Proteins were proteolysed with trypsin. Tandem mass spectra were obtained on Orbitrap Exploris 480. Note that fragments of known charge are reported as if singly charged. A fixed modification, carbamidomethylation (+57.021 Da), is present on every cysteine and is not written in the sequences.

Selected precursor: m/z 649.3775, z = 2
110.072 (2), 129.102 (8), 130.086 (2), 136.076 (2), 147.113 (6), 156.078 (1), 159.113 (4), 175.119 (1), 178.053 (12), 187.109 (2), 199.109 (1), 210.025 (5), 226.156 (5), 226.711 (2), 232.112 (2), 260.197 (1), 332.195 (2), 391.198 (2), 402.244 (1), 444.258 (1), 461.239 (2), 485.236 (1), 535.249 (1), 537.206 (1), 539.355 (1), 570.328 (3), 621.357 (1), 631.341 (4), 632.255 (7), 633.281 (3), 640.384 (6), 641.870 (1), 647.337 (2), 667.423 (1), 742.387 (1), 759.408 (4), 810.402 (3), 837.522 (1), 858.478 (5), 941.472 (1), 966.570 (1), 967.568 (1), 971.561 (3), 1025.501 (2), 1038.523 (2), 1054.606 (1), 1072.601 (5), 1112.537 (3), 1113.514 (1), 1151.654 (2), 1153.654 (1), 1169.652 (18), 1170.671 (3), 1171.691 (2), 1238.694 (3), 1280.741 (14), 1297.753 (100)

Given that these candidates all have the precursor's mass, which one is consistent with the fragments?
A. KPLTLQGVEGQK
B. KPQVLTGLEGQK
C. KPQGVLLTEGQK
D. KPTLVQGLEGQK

Choice D (KPTLVQGLEGQK). Counting the matched b and y ions gives 10 for A, 11 for B, 10 for C and 15 for D.

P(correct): 0.99
Peak assignments:
129.102,y1-18
130.086,y1-17
147.113,y1
226.156,b2
332.195,y3
461.239,y4
539.355,b5
631.341,y6
640.384,precursor-18^2+
667.423,b6
742.387,y7-17
759.408,y7
837.522,b8
858.478,y8
966.570,b9
967.568,b9 isotope
971.561,y9
1054.606,y10-18
1072.601,y10
1151.654,b11
1169.652,y11
1297.753,precursor